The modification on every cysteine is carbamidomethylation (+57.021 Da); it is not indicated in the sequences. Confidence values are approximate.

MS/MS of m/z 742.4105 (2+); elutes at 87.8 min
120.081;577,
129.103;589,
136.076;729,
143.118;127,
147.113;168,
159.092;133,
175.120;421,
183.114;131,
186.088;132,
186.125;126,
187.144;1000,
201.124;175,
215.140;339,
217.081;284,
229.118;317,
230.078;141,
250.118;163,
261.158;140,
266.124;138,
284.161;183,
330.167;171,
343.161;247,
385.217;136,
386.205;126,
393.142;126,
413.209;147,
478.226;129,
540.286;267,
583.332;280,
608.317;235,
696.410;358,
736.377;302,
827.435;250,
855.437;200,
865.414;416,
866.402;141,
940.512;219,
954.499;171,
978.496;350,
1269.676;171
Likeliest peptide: TLSELLSSLHQQK
Reliability: 90%
Molecular formula: C64H110N18O22
Calculated monoisotopic mass: 1482.8042 Da
Precursor error: +1.5 ppm
Intensity explained: 36%
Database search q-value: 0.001
From protein: Molybdenum transport ATP-binding protein (Photorepair protein) (modF, B4EST1)
Species: Proteus mirabilis
Measured neutral mass: 1482.806 Da
Order taken from the database: T1-L2, S3-L5, S7-L9, H10-Q12
Marked peaks: y1-18 129.103, y1 147.113, a2 187.144, b2 215.140, b3-18 284.161, internal-LSE 330.167, y3-18 385.217, y3-17 386.205, b4-18 413.209, y4 540.286, y7 827.435, y8 940.512, y11 1269.676
Probable second peptide in the scan: LDNYLEQFNATR, charge 2, m/z 742.36; its peaks: y1 175.120, b2 229.118, b3 343.161, y5 608.317, y6 736.377, y7 865.414, y8 978.496

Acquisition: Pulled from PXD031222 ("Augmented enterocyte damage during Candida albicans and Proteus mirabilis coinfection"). The study's record names Candida albicans and Proteus mirabilis HI4320. Sample conditions: strain: HI4320; medium: KBM cell culture medium; treatment: none (unconditioned medium); time: 5 h. Digestion: trypsin. Acquisition instrument: Q Exactive HF.